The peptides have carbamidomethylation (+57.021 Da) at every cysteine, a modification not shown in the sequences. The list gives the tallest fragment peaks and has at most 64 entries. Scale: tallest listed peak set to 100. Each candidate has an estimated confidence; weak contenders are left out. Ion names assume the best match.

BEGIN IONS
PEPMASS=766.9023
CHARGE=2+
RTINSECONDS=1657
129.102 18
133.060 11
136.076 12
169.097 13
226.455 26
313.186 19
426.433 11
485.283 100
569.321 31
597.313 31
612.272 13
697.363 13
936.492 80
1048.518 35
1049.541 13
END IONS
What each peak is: internal PA 169.097; b3 313.186; y5 485.283; a5 569.321; b5 597.313; y7 697.363; y10 936.492; b10 1048.518
Shortlist:
1) LAQFHPAAPDPGGVR (prob. 0.90)
PTMs: none; Molecular formula: C69H105N21O19; Calculated mass: 1531.7896 Da; Error: +0.3 ppm; Matched intensity: 76%; Neutral mass: 1531.790 Da; Stretches of unproven order: L1-Q3, F4-H5, P6-A8, P9-D10, P11-R15

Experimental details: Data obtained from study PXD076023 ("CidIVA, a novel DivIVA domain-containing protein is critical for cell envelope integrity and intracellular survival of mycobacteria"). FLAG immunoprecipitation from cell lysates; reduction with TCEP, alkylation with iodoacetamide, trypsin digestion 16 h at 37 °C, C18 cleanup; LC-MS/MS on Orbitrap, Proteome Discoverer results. Sample conditions: organism: Mycobacterium smegmatis; material: cell lysate immunoprecipitate; treatment: anti-FLAG pull-down; time: 12 h growth. Protein cleavage by trypsin. Instrument: orbitrap, HCD.